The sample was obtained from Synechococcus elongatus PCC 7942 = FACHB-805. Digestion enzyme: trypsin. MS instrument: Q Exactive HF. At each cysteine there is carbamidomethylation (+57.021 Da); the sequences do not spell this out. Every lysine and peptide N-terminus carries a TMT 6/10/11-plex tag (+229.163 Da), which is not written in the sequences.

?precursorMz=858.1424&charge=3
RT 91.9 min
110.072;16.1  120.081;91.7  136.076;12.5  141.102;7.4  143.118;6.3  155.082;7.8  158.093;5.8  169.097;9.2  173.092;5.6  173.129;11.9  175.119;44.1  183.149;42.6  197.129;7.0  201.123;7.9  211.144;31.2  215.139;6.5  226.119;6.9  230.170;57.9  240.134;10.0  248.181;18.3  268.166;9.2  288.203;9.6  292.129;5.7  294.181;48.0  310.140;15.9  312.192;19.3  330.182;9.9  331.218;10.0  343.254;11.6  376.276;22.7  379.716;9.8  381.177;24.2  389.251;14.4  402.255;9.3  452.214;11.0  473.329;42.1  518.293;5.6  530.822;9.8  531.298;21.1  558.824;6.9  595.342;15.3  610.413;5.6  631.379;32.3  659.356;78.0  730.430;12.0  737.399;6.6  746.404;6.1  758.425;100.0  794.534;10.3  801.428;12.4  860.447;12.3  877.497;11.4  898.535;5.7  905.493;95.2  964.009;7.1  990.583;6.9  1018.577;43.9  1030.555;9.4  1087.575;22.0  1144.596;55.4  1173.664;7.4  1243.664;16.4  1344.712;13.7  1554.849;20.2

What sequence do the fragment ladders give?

Converting the precursor at m/z 858.1424 (3+) to neutral mass gives 2571.405 Da.

y fragments, read from the C-terminus, starting with one water and one proton (19.018):
y1 175.119: +156.101 = R
y2 288.203: +113.084 = L/I
y3 389.251: +101.048 = T
y4 518.293: +129.042 = E
y5 631.379: +113.086 = L/I
y6 746.404: +115.025 = D
y7 860.447: +114.043 = N
y9 1030.555: +170.108 = a gap consistent with A + V, or G + L/I
y10 1087.575: +57.020 = G
y11 1144.596: +57.021 = G
y12 1243.664: +99.068 = V
y13 1344.712: +101.048 = T
y15 1554.849: +210.137 = a gap consistent with L/I + P
End of the y ladder to MH+: 1017.56 = a gap that this step does not resolve

b series, reading in from the N-terminus, initial value a proton (1.007):
b1 331.218: +330.211 = T with the terminal +229.16
b2 402.255: +71.037 = A
b3 531.298: +129.043 = E
b4 659.356: +128.058 = Q
b5 758.425: +99.069 = V
b6 905.493: +147.068 = F
b7 1018.577: +113.084 = L/I

These steps get as far as TAEQVFL<gap 210.137>TVGG<gap 170.108>NDLETLR, leaving the gaps open. Read L as L or I.

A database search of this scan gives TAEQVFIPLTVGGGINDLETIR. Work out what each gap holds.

210.137: PL, 210.137 by calculation
170.108: GI, 170.106 by calculation
Calculated mass 2571.411 Da; observed 2571.405 Da.

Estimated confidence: 0.99
Marked peaks:
175.119: y1
288.203: y2
389.251: y3
518.293: y4
631.379: y5
746.404: y6
860.447: y7
1030.555: y9
1087.575: y10
1144.596: y11
1243.664: y12
1344.712: y13
1554.849: y15
331.218: b1
402.255: b2
531.298: b3
659.356: b4
758.425: b5
905.493: b6
1018.577: b7
158.093: y1-NH3
730.430: a5
877.497: a6
990.583: a7
173.129: int. TV-CO
183.149: int. IP-CO
197.129: int. LT-H2O
201.123: int. TV
211.144: int. IP
215.139: int. LT
294.181: int. PLT-H2O
312.192: int. PLT
120.081: Imm-F
230.170: intact tag
Likely also present: LPGLIAHEEVIFGAPGEILTLR, charge 3, m/z 858.83; its peaks: b4 610.413, b6 794.534, y8 898.535, y11 1173.664